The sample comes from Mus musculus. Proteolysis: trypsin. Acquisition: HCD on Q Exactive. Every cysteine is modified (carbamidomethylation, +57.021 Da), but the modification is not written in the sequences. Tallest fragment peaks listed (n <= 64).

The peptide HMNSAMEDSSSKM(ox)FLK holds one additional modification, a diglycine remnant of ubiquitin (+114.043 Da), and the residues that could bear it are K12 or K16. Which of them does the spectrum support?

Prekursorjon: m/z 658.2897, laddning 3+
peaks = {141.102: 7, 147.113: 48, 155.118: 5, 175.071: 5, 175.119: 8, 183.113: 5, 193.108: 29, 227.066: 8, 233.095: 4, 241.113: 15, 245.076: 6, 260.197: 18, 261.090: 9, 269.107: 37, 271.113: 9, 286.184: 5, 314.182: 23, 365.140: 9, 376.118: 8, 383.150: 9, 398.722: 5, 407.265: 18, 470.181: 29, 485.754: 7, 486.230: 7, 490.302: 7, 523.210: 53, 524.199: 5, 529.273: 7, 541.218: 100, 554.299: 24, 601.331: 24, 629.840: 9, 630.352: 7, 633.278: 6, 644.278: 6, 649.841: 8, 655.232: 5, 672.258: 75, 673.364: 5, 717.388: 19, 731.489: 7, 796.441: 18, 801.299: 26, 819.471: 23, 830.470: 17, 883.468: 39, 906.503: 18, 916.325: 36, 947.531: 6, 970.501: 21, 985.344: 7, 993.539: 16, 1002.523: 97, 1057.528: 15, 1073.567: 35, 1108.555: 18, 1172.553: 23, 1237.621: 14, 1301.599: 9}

y1 at 147.113, y2 at 260.197 and y4 at 554.299 will fit K12 but will not fit K16. It is on K12, making the peptide HMNSAMEDSSSK(gg)M(ox)FLK.

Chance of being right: 0.99
Peak identities:
147.113 y1
260.197 y2
407.265 y3
554.299 y4
796.441 y5
398.722 y5++
883.468 y6
970.501 y7
485.754 y7++
1057.528 y8
529.273 y8++
1172.553 y9
1301.599 y10
269.107 b2
383.150 b3
470.181 b4
541.218 b5
271.113 b5++
672.258 b6
801.299 b7
916.325 b8
490.302 y4-CH4SO
819.471 y6-CH4SO
906.503 y7-CH4SO
993.539 y8-CH4SO
1108.555 y9-CH4SO
365.140 b3-H2O
523.210 b5-H2O
655.232 b6-NH3
985.344 b9-H2O
241.113 a2
175.071 SS internal
227.066 ED-H2O internal
233.095 ME-CO internal
245.076 ED internal
261.090 ME internal
376.118 MED internal